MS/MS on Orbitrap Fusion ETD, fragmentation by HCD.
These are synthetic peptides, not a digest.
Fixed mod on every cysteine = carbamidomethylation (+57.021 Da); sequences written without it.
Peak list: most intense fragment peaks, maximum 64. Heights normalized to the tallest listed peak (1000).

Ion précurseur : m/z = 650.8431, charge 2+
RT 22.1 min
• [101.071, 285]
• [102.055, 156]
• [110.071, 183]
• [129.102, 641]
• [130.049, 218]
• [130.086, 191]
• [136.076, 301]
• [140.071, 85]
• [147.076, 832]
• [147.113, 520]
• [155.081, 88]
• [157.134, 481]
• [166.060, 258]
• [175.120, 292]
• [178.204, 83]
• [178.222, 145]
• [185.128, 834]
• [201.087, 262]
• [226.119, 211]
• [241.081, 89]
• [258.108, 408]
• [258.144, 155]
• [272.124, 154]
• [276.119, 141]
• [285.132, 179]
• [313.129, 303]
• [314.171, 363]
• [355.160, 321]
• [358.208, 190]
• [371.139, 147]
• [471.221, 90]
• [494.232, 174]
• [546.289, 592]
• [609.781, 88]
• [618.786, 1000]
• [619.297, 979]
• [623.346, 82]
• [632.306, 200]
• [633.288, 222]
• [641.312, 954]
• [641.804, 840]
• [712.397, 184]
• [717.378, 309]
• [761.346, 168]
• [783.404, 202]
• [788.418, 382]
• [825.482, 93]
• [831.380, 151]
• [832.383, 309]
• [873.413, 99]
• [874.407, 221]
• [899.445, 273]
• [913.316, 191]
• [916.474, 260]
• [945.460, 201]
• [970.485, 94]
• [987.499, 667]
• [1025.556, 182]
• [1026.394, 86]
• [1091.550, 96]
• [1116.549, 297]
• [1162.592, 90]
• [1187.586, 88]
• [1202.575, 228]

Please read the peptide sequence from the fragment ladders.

For precursor m/z 650.8431 and charge 2+: neutral mass 1299.672 Da.

The y series goes from the C-terminus, and its starting value is water plus a proton (19.018):
y1 147.076: +128.058 = Q
y2 276.119: +129.043 = E
y(n) 717.378: +441.259 = residues left unassigned
y(n) 788.418: +71.040 = A
y(n) 916.474: +128.056 = Q
y(n) 1116.549: +200.075 = a gap (could be A + E, in either order)
y(n) 1187.586: +71.037 = A
From the last y ion up to MH+: 113.09 = L/I

With a proton (1.007) as the starting point, the b ladder from the N-terminus reads:
b2 185.128: +184.121 = a gap (could be A + L/I, in either order)
b3 314.171: +129.043 = E
b(n) 712.397: +398.226 = residues left unassigned
b(n) 825.482: +113.085 = L/I
b(n) 1025.556: +200.074 = a gap (could be A + E, in either order)
From: last b ion; to: whole peptide (MH+ - H2O); difference: 257.11 = a gap (could be A + W, or E + Q, in either order)

The complement of y 916.474 lies 71.04 from b 314.171: A
The complement of y 717.378 lies 128.09 from b 712.397: K

Result: LAEAQAKL{200.074}EQ, incomplete where a mass is shown. I and L are not distinguished.

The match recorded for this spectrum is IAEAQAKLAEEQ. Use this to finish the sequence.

AE weighs 200.080, for the gap of 200.074.
Calculated mass 1299.667 Da; observed 1299.672 Da.

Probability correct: 99%
Peaks accounted for: Q immonium (101.071), E immonium (102.055), y1-NH3 (130.049), y1 (147.076), a2 (157.134), b2 (185.128), y2-H2O (258.108), int. AEA (272.124), y2 (276.119), b3 (314.171), b7 (712.397), y6 (717.378), y7 (788.418), b8 (825.482), y8-NH3 (899.445), y8 (916.474), y9-NH3 (970.485), b10 (1025.556), y10 (1116.549), y11 (1187.586)